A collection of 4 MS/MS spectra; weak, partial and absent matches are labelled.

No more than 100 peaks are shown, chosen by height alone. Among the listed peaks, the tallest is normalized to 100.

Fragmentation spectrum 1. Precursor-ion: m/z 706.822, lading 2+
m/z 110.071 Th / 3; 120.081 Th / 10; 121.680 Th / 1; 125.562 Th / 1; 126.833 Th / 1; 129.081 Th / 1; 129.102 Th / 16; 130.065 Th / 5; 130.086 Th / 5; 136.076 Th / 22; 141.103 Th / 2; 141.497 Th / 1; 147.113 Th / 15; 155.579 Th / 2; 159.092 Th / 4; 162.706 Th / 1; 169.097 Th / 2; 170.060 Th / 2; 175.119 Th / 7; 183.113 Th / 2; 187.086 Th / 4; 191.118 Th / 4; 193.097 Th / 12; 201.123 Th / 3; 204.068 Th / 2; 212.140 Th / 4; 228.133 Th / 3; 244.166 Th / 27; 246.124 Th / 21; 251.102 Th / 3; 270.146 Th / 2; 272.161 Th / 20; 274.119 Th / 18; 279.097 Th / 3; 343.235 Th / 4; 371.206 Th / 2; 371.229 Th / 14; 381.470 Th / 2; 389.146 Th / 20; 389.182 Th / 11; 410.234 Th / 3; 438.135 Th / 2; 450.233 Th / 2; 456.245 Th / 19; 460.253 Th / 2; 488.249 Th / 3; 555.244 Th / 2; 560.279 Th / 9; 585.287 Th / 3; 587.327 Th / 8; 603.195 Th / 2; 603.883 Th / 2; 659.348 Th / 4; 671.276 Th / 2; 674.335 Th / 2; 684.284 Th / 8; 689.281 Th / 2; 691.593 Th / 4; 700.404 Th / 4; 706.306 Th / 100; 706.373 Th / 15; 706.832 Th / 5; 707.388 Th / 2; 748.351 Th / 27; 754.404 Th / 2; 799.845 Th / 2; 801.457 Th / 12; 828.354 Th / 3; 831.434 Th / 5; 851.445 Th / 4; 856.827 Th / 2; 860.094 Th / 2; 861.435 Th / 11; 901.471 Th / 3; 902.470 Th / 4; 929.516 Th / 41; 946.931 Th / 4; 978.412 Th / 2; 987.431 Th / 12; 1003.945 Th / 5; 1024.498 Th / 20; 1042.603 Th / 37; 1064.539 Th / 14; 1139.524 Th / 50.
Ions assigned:
mz,ion
147.113,y1
244.166,y2
456.245,y4
585.287,y5
748.351,y6
861.435,y7
1024.498,y8
1139.524,y9
274.119,b2
389.146,b3
828.354,b6
129.102,y1-H2O
130.086,y1-NH3
246.124,a2
251.102,internal DY-CO
279.097,internal DY
555.244,internal DYLY
136.076,immonium Y
159.092,immonium W
Candidate: AW[Oxidation]DYLYEPDPK
Reliability: 0.75

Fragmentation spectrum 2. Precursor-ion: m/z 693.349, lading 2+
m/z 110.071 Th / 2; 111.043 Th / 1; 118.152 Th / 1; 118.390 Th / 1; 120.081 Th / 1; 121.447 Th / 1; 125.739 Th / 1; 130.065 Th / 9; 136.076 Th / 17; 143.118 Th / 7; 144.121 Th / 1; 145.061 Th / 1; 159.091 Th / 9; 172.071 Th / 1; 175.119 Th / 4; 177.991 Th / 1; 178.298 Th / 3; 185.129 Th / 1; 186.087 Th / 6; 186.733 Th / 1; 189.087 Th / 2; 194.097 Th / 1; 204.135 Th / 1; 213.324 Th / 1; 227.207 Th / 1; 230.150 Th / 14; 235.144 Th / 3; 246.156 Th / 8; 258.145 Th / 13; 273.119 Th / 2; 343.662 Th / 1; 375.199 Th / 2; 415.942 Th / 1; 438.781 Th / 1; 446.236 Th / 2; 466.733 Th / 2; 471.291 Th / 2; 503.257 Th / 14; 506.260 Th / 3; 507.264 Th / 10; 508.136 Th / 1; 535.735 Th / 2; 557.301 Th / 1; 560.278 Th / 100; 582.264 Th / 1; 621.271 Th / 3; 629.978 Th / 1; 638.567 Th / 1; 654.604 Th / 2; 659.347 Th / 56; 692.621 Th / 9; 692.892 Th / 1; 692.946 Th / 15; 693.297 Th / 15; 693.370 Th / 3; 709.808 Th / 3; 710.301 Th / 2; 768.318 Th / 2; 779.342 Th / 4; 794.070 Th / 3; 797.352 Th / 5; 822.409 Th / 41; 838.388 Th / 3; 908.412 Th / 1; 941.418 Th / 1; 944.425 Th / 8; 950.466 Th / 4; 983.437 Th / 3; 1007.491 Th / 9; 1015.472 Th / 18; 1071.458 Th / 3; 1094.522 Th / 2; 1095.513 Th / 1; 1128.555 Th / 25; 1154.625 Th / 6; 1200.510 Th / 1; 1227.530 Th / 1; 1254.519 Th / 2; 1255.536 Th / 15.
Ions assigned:
mz,ion
471.291,y4
944.425,y8
1015.472,y9
1128.555,y10
145.061,b1
258.145,b2
557.301,b5
230.150,a2
Candidate: [Carbamidomethyl]-SLIADEDNPNLK
Reliability: 0.40

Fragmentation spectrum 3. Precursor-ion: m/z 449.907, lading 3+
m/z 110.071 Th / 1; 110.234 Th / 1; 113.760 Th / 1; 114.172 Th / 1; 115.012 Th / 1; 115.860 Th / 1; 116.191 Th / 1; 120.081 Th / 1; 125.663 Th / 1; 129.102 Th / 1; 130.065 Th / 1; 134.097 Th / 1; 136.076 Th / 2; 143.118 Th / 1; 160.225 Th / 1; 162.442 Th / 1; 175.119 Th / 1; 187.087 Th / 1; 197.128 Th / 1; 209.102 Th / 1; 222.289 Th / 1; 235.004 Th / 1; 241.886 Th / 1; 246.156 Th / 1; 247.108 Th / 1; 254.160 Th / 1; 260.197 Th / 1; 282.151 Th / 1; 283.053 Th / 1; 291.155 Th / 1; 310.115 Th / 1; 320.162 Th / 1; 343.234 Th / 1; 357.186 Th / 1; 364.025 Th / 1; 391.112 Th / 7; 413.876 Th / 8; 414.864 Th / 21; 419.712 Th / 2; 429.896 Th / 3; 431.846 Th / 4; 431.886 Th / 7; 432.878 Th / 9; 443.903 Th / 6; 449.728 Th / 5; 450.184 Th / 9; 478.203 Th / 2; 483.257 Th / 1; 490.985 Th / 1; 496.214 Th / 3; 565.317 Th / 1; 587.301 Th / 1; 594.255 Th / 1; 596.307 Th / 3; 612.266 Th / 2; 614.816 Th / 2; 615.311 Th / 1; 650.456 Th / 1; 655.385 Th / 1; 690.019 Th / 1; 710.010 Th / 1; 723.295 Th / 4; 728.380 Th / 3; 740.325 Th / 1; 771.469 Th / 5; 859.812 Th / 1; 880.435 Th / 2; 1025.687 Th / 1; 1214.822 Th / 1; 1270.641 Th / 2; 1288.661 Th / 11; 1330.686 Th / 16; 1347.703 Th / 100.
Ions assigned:
mz,ion
175.119,y1
246.156,y2
483.257,y9++
596.307,y11++
254.160,b2
587.301,b11++
443.903,prec-H2O+++
1347.703,prec
Candidate: RPEIIAAIAEAR + a calcium ion in place of two protons (+37.947 Da) (site open)
Reliability: 0.30

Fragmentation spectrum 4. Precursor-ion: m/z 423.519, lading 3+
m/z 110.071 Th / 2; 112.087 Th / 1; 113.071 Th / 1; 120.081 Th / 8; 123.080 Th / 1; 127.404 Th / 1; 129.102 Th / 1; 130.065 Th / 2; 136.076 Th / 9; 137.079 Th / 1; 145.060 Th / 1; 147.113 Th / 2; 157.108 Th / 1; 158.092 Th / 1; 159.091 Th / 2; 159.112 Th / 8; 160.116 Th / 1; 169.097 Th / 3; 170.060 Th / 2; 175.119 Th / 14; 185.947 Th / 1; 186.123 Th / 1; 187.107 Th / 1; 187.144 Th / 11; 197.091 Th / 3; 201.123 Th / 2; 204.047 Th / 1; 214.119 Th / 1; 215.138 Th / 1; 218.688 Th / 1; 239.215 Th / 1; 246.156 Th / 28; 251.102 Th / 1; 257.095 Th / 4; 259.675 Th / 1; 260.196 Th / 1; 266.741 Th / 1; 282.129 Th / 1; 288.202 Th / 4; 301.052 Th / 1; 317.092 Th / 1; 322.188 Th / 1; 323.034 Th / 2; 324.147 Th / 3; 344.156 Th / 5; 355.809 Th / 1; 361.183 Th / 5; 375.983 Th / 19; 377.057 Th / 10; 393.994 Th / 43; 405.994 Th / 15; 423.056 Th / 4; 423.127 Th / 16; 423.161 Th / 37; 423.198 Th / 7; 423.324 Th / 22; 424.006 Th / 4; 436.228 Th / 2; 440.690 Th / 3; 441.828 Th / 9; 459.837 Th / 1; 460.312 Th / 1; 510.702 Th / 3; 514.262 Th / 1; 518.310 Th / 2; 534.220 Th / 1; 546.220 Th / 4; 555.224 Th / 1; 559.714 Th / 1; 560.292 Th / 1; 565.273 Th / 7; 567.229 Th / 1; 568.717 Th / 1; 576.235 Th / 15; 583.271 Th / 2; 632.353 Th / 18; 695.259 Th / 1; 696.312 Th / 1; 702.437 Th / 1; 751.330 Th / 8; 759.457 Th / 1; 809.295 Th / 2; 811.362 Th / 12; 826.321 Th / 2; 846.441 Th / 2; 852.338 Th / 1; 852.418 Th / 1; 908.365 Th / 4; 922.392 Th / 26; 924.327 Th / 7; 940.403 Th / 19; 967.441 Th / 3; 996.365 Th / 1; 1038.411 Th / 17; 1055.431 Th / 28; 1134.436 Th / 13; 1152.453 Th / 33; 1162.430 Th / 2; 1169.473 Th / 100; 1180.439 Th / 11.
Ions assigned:
mz,ion
175.119,y1
246.156,y2
361.183,y3
811.362,y7
940.403,y8
1055.431,y9
1169.473,y10
214.119,b2
908.365,b8
157.108,y1-H2O
158.092,y1-NH3
344.156,y3-NH3
922.392,y8-H2O
1038.411,y9-NH3
1152.453,y10-NH3
576.235,y10-H2O++
197.091,b2-NH3
186.123,a2
112.087,immonium R-NH3
Candidate: VNDEGIIEDAR, carrying a calcium ion in place of two protons (+37.947 Da) at an undetermined site
Reliability: 0.90

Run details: Enzyme used for proteolysis: trypsin. The instrument was Orbitrap Fusion Lumos. Charge deconvolution was applied to those fragments whose charge was readable.